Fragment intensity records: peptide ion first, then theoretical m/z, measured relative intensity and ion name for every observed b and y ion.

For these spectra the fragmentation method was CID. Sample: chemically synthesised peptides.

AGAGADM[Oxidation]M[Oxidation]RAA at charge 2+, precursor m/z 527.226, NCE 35
161.09; 2% (y2)
200.10; 8% (b3)
257.12; 8% (b4)
306.14; 2% (y5^2+)
317.19; 19% (y3)
328.16; 27% (b5)
399.17; 8% (y7^2+)
427.68; 70% (y8^2+)
443.19; 21% (b6)
447.18; 41% (b9^2+)
463.20; 83% (y9^2+)
464.23; 60% (y4)
482.70; 100% (b10^2+)
491.71; 66% (y10^2+)
590.22; 5% (b7)
611.26; 39% (y5)
726.29; 88% (y6)
737.26; 8% (b8)
797.33; 38% (y7)
854.35; 42% (y8)
893.36; 5% (b9)
925.39; 5% (y9)

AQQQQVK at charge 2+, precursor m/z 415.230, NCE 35
147.11; 7% (y1)
200.10; 31% (b2)
246.18; 3% (y2)
315.68; 4% (y5^2+)
328.16; 13% (b3)
374.24; 6% (y3)
379.71; 22% (y6^2+)
456.22; 2% (b4)
502.30; 13% (y4)
584.28; 5% (b5)
630.36; 100% (y5)
683.35; 14% (b6)

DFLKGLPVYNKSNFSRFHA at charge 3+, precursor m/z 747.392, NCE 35
227.11; 1% (y2)
263.10; 7% (b2)
281.16; 1% (b5^2+)
309.16; 1% (y5^2+)
374.18; 2% (y3)
376.19; 4% (b3)
382.70; 1% (y6^2+)
386.22; 2% (b7^2+)
435.76; 1% (b8^2+)
439.72; 1% (y7^2+)
483.23; 4% (y8^2+)
504.28; 2% (b4)
517.29; 1% (b9^2+)
530.28; 3% (y4)
547.28; 4% (y9^2+)
561.30; 5% (b5)
574.31; 2% (b10^2+)
617.32; 9% (y5)
638.36; 4% (b11^2+)
674.39; 16% (b6)
681.87; 7% (b12^2+)
685.83; 11% (y11^2+)
735.37; 9% (y12^2+)
738.90; 38% (b13^2+)
764.38; 6% (y6)
771.44; 1% (b7)
783.89; 33% (y13^2+)
812.43; 2% (b14^2+)
840.44; 10% (y14^2+)
868.95; 100% (y15^2+)
870.51; 20% (b8)
878.43; 10% (y7)
932.99; 41% (y16^2+)
934.00; 12% (b16^2+)
965.46; 20% (y8)
989.54; 11% (y17^2+)
1007.53; 8% (b17^2+)
1033.57; 4% (b9)
1093.55; 4% (y9)
1147.61; 2% (b10)
1207.60; 2% (y10)
1275.71; 3% (b11)
1362.74; 1% (b12)
1370.66; 1% (y11)
1469.73; 1% (y12)
1566.78; 1% (y13)
1864.98; 1% (y16)

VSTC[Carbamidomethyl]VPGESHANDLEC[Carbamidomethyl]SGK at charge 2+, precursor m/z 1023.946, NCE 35
291.17; 1% (y3)
448.19; 4% (b4)
451.20; 5% (y4)
497.22; 1% (y9^2+)
547.25; 3% (b5)
563.25; 1% (b11^2+)
580.24; 4% (y5)
620.27; 1% (b12^2+)
644.31; 1% (b6)
677.79; 1% (b13^2+)
693.32; 12% (y6)
701.33; 1% (b7)
702.30; 1% (y13^2+)
734.33; 1% (b14^2+)
750.82; 25% (y14^2+)
800.36; 5% (y15^2+)
808.35; 8% (y7)
830.37; 2% (b8)
880.37; 4% (y16^2+)
917.40; 3% (b9)
922.38; 11% (b17^2+)
922.39; 11% (y8)
930.90; 13% (y17^2+)
950.89; 1% (b18^2+)
974.41; 5% (y18^2+)
993.43; 11% (y9)
1054.46; 3% (b10)
1125.50; 7% (b11)
1130.49; 8% (y10)
1217.52; 14% (y11)
1239.54; 2% (b12)
1346.56; 3% (y12)
1354.57; 9% (b13)
1403.59; 5% (y13)
1467.65; 3% (b14)
1500.64; 100% (y14)
1596.70; 6% (b15)
1599.71; 3% (y15)
1756.73; 2% (b16)
1843.76; 1% (b17)
1900.78; 1% (b18)

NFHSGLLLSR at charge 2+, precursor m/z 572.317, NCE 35
175.12; 1% (y1)
262.12; 4% (b2)
262.15; 4% (y2)
272.12; 1% (b5^2+)
301.21; 1% (y5^2+)
373.23; 1% (y7^2+)
375.24; 4% (y3)
385.20; 1% (b7^2+)
399.18; 10% (b3)
441.75; 100% (b8^2+)
441.76; 100% (y8^2+)
486.21; 6% (b4)
488.32; 6% (y4)
515.30; 11% (y9^2+)
543.23; 1% (b5)
601.40; 3% (y5)
656.32; 3% (b6)
658.42; 21% (y6)
745.46; 48% (y7)
769.40; 4% (b7)
882.48; 22% (b8)
882.52; 22% (y8)
969.52; 1% (b9)
1029.58; 1% (y9)

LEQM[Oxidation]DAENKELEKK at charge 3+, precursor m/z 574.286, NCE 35
243.13; 21% (b2)
259.17; 1% (y4^2+)
275.21; 7% (y2)
323.69; 1% (y5^2+)
371.19; 3% (b3)
387.74; 1% (y6^2+)
404.25; 1% (y3)
444.76; 10% (y7^2+)
509.28; 5% (y8^2+)
517.33; 3% (y4)
518.23; 4% (b4)
538.24; 2% (b9^2+)
544.80; 17% (y9^2+)
602.31; 8% (y10^2+)
602.76; 8% (b10^2+)
633.25; 6% (b5)
646.38; 2% (y5)
659.30; 3% (b11^2+)
675.83; 21% (y11^2+)
704.29; 2% (b6)
723.82; 8% (b12^2+)
739.86; 100% (y12^2+)
774.47; 1% (y6)
787.87; 4% (b13^2+)
804.38; 30% (y13^2+)
833.33; 3% (b7)
888.51; 1% (y7)
947.38; 1% (b8)
1075.47; 1% (b9)
1088.59; 1% (y9)
1203.62; 1% (y10)
1204.52; 2% (b10)
1317.60; 1% (b11)
1350.66; 1% (y11)
1446.64; 1% (b12)

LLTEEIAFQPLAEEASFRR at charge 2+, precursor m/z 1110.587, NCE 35
457.27; 3% (b4)
478.29; 3% (y3)
565.32; 4% (y4)
586.31; 10% (b5)
588.31; 5% (y10^2+)
636.36; 30% (y5)
652.34; 6% (y11^2+)
699.39; 6% (b6)
725.88; 10% (y12^2+)
761.39; 24% (y13^2+)
765.40; 31% (y6)
770.43; 10% (b7)
817.94; 100% (y14^2+)
882.46; 92% (y15^2+)
894.44; 7% (y7)
917.50; 15% (b8)
946.98; 5% (y16^2+)
965.48; 10% (y8)
997.50; 32% (y17^2+)
1023.53; 2% (b18^2+)
1045.56; 14% (b9)
1078.56; 8% (y9)
1142.61; 4% (b10)
1175.62; 30% (y10)
1255.69; 1% (b11)
1303.68; 10% (y11)
1326.73; 2% (b12)
1450.74; 13% (y12)
1455.77; 4% (b13)
1521.78; 9% (y13)
1584.82; 3% (b14)
1634.86; 3% (y14)
1655.85; 1% (b15)
1763.91; 2% (y15)
1892.95; 1% (y16)

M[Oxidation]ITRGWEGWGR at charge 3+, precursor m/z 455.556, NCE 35
175.12; 1% (y1)
209.61; 1% (y3^2+)
232.14; 11% (y2)
238.12; 3% (y4^2+)
259.64; 2% (b4^2+)
261.13; 9% (b2)
288.15; 1% (b5^2+)
302.65; 1% (y5^2+)
362.17; 1% (b3)
381.19; 14% (b6^2+)
395.69; 2% (y6^2+)
418.22; 9% (y3)
424.20; 1% (y7^2+)
445.71; 27% (b7^2+)
474.22; 6% (b8^2+)
475.24; 51% (y4)
502.25; 4% (y8^2+)
518.28; 1% (b4)
552.77; 100% (y9^2+)
567.26; 2% (b9^2+)
575.30; 3% (b5)
595.77; 1% (b10^2+)
604.28; 21% (y5)
609.31; 9% (y10^2+)
761.38; 6% (b6)
790.36; 1% (y6)
847.38; 1% (y7)
890.42; 2% (b7)
947.44; 1% (b8)

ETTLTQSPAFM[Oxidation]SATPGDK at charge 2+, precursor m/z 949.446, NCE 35
319.16; 2% (y3)
332.15; 1% (b3)
416.21; 69% (y4)
445.23; 2% (b4)
485.22; 1% (y9^2+)
517.26; 18% (y5)
546.28; 2% (b5)
569.27; 1% (y11^2+)
588.30; 2% (y6)
612.78; 2% (y12^2+)
674.34; 6% (b6)
675.33; 16% (y7)
727.34; 11% (y14^2+)
761.37; 12% (b7)
783.88; 6% (y15^2+)
822.37; 14% (y8)
834.40; 12% (y16^2+)
858.42; 1% (b8)
884.92; 2% (y17^2+)
929.46; 3% (b9)
969.43; 8% (y9)
1040.47; 4% (y10)
1076.53; 3% (b10)
1137.52; 100% (y11)
1223.56; 8% (b11)
1224.56; 76% (y12)
1310.59; 2% (b12)
1352.62; 21% (y13)
1381.63; 11% (b13)
1453.66; 26% (y14)
1482.68; 48% (b14)
1566.75; 1% (y15)
1579.73; 1% (b15)
1636.75; 1% (b16)
1751.78; 3% (b17)